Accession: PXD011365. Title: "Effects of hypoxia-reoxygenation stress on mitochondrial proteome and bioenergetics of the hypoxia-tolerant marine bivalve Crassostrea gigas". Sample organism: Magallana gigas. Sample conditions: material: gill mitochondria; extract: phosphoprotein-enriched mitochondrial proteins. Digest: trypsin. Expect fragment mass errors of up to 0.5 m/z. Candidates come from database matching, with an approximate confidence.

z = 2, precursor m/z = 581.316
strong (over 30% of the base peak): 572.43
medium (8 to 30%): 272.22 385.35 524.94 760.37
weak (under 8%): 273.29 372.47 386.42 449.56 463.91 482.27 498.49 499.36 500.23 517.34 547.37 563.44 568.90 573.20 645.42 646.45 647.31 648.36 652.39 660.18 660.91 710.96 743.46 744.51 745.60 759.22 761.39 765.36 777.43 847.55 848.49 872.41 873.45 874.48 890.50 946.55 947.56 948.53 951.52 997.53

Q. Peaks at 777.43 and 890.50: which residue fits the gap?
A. A difference of 113.07 is observed; it matches leucine or isoleucine (L/I), residue mass 113.08.

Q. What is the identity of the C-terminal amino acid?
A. R, arginine.

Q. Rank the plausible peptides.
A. QSVSDFLIPR 0.99

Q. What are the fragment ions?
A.
ion	m/z
parent-H2O++	572.43
y2	272.22
b7-NH3 or y6	760.37
y3	385.35
b8-NH3	873.45
b5-H2O	499.36
y7	847.55
y4	498.49
y5	645.42
b6-NH3	647.31
b8	890.50
b8-NH3 isotope	874.48
y6-NH3	743.46
y7 isotope	848.49
b7	777.43
y3 isotope	386.42
b6-NH3 isotope	648.36

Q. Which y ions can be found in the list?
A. y2, y3, y4, y5 and y7.

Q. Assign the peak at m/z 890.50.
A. Identity of m/z 890.50: b8 - the first 8 residues (QSVSDFLI), charge 1+.

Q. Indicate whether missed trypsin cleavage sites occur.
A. Count: 0.